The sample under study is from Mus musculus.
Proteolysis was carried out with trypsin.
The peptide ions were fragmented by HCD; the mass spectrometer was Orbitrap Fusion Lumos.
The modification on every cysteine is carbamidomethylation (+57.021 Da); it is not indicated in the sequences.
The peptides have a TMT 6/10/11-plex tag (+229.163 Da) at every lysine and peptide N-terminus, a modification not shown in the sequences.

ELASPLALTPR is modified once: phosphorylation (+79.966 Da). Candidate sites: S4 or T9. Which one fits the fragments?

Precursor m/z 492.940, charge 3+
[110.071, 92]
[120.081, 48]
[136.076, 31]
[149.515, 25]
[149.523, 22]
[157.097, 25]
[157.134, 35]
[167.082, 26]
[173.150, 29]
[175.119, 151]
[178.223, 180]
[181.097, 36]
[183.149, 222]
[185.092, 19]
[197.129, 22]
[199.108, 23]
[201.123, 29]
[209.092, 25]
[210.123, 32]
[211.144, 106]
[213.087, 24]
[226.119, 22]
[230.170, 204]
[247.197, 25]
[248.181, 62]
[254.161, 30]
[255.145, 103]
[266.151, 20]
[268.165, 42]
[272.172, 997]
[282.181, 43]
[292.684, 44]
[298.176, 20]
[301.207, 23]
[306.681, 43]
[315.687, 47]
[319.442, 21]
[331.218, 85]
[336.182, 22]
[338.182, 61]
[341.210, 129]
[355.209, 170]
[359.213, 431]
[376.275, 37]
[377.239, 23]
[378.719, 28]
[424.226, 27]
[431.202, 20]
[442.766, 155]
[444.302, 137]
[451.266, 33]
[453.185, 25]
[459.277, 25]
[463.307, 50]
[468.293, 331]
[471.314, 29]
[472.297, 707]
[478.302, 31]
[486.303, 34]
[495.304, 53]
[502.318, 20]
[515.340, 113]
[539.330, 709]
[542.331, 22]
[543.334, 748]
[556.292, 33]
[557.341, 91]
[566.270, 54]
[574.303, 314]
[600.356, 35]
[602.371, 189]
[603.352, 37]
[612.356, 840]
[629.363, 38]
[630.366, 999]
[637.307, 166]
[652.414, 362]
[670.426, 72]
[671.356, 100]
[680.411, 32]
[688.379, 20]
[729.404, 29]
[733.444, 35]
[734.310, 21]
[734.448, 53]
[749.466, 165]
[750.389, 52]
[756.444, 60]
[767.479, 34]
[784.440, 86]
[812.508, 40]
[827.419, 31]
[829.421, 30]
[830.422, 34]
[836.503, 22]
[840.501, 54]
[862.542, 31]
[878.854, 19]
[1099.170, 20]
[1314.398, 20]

ion(s): y4 at 566.270, b4 at 630.366 and y5 at 637.307 | fits: T9 | does not fit: S4. With the modification at T9, the peptide reads ELASPLALT[+79.9663]PR.

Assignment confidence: near certain
Fragment ions:
630.366 b4
272.172 y2
612.356 b4-H2O
543.334 b3
539.330 y5-H3PO4
472.297 b2
359.213 b1
652.414 y6-H3PO4
468.293 y4-H3PO4
183.149 int. PL-CO
230.170 tag ion
602.371 a4
355.209 y3-H3PO4
637.307 y5
749.466 y7-H3PO4
175.119 y1
444.302 a2
515.340 a3
211.144 int. PL
255.145 y2-NH3
331.218 a1
566.270 y4
840.501 b6
750.389 y6
282.181 int. PLA
812.508 a6
830.422 y7-NH3
254.161 y2-H2O
424.226 y7^2+
167.082 int. SP-H2O
157.097 int. SP-CO
453.185 y3
836.503 y8-H3PO4
298.176 int. SPL
185.092 int. SP